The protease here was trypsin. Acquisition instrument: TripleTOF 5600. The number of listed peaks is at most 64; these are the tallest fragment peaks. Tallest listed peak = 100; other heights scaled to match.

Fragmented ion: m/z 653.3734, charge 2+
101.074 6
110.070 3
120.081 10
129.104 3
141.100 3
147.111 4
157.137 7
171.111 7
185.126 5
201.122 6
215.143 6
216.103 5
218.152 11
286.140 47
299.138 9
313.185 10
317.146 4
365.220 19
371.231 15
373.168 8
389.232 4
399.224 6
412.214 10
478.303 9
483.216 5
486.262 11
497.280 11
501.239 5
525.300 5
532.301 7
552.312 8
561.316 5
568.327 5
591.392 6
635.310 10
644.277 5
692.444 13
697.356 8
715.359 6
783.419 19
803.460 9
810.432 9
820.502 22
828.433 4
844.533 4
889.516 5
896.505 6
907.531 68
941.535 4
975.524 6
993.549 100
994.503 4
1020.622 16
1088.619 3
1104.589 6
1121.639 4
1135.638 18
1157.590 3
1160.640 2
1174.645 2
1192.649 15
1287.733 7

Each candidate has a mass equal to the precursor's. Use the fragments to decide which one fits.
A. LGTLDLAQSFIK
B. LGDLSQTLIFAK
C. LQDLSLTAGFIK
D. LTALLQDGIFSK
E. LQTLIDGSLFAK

B = LGDLSQTLIFAK. Matched b and y ions: 5 for A, 20 for B, 2 for C, 2 for D and 8 for E.

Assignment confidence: near certain, 99%
Peak identities:
m/z 147.111: y1
m/z 218.152: y2
m/z 365.220: y3
m/z 478.303: y4
m/z 591.392: y5
m/z 692.444: y6
m/z 820.502: y7
m/z 907.531: y8
m/z 1020.622: y9
m/z 1135.638: y10
m/z 568.327: y10^2+
m/z 1192.649: y11
m/z 171.111: b2
m/z 286.140: b3
m/z 399.224: b4
m/z 486.262: b5
m/z 715.359: b7
m/z 828.433: b8
m/z 941.535: b9
m/z 1088.619: b10
m/z 129.104: y1-18
m/z 201.122: y2-17
m/z 803.460: y7-17
m/z 889.516: y8-18
m/z 1174.645: y11-18
m/z 697.356: b7-18
m/z 810.432: b8-18
m/z 371.231: a4
m/z 299.138: SQT-18 internal
m/z 317.146: SQT internal
m/z 120.081: F immonium